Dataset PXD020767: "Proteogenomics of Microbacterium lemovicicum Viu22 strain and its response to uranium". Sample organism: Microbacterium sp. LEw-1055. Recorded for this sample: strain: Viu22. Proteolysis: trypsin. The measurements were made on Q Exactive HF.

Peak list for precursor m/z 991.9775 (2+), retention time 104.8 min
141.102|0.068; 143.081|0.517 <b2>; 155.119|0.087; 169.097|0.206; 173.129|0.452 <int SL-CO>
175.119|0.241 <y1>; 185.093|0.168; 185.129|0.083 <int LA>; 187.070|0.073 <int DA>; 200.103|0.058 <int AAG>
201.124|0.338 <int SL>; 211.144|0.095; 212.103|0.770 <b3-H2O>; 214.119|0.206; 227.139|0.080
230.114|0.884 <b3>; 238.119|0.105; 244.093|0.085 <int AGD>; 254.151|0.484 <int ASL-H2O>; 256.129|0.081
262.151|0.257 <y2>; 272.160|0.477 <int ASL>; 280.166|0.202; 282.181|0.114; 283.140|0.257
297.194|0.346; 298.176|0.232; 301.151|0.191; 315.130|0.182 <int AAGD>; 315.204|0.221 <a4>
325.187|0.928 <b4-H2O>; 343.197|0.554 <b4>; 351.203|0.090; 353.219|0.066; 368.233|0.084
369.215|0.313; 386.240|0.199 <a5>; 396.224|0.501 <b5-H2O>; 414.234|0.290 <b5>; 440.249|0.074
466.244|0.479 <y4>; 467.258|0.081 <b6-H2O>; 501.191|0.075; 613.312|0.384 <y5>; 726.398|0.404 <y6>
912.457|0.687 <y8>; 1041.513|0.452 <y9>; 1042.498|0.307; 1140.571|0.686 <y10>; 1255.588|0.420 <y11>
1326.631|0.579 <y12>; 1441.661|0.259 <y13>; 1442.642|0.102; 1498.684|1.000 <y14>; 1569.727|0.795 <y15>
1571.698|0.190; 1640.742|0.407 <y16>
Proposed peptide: AASLAAGDADVEGELFGFSR
Assignment confidence: near certain
Next best: nothing close
Mods: none
Chemical formula: C86H131N23O31
Monoisotopic mass: 1981.9381 Da
Precursor error: +1.2 ppm
Share of listed intensity explained: 79%
Backbone bonds with an ion: 16 of 19
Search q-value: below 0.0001
Measured neutral mass: 1981.940 Da
Order not fixed by the main ion series: G13-E14, G17-F18